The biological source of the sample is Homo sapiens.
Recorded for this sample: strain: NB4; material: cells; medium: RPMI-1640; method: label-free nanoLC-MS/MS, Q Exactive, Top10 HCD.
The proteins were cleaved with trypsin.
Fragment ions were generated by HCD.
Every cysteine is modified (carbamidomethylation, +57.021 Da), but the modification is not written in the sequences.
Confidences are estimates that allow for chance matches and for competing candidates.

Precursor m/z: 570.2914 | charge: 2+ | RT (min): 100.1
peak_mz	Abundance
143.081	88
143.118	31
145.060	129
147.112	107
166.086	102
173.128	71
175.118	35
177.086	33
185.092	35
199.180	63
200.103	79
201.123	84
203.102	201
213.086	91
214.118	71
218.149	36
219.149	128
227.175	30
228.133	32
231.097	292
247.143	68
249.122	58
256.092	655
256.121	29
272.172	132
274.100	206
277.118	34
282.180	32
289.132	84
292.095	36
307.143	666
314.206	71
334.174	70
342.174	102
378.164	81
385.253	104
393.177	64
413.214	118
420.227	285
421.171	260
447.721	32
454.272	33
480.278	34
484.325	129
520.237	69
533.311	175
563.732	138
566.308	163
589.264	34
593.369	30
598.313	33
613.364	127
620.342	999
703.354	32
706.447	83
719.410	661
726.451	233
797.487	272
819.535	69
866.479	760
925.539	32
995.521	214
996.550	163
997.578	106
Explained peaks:
145.060	b1
147.112	y1
173.128	int. SL-CO
199.180	int. LL-CO
201.123	int. SL
219.149	int. FV-CO
227.175	int. LL
247.143	int. FV
249.122	int. EF-CO
256.092	b2-H2O
274.100	b2
277.118	int. EF
289.132	y2-H2O
307.143	y2
314.206	int. SLL
334.174	int. FVS
393.177	a3
420.227	y3
421.171	b3
520.237	b4
533.311	y4
589.264	b5-H2O
620.342	y5
719.410	y6
866.479	y7
995.521	y8
Peptide matches:
- [Carbamyl]-TEFVSLLCK | 99%
PTMs: carbamylation on the N-terminus; Chemical formula: C50H82N12O16S; Mass error: -0.9 ppm; Share of listed intensity explained: 64%; Protein: Unconventional myosin-If (MYO1F, O00160); Residues: 849-857; Measured neutral mass: 1138.568 Da; Stretches of unproven order: none